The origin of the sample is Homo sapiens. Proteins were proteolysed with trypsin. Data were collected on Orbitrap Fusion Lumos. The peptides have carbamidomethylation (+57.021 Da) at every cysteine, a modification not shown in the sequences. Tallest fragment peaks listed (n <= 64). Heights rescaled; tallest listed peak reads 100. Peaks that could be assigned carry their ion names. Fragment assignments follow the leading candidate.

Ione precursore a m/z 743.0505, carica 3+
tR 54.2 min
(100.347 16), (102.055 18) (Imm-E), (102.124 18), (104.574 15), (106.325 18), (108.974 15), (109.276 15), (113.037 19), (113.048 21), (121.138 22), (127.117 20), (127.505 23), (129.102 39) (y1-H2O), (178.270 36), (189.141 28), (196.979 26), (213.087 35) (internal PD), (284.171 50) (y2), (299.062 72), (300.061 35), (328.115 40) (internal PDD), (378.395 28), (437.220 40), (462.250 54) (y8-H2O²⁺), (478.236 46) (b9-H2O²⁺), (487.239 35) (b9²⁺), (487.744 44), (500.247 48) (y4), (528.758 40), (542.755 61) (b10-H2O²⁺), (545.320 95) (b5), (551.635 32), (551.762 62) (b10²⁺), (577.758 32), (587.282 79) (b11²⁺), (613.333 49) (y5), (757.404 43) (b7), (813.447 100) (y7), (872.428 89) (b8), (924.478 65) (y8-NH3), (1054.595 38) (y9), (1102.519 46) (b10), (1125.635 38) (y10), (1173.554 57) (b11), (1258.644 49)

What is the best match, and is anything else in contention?
FRGALPDDTEALQSLIDTHK
Confidence in the match: very high
Competing matches: none

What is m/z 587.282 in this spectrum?
The peak at m/z 587.282 is the ion b11²⁺, which here means the first 11 residues (FRGALPDDTEA), charge 2+.

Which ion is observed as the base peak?
Identity of m/z 813.447: y7 - the last 7 residues (SLIDTHK), charge 1+.

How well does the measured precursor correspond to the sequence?
Theoretical m/z = 743.0500, thus error = +0.7 ppm.

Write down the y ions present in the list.
y2, y4, y5, y7, y9 and y10.